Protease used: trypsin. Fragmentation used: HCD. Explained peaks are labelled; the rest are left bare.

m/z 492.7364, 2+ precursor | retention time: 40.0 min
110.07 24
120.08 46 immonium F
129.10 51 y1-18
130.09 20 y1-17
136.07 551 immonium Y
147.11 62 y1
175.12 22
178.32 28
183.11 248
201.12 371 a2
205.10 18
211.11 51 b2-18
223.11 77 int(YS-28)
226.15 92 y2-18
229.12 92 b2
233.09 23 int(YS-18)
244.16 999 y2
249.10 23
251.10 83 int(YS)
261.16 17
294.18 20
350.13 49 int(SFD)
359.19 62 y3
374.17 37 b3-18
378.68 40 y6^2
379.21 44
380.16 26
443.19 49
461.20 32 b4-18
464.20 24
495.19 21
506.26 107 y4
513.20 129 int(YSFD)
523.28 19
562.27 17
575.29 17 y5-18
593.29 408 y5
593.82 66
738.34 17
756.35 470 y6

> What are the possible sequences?
EVYSFDPK
How sure: very strong
Runners-up: none

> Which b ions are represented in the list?
b2.

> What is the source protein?
Putative cytoplasm protein (FGENESH: predicted gene_5.238, A0A0K3CE33, Rhodotorula toruloides), residues 177 to 184.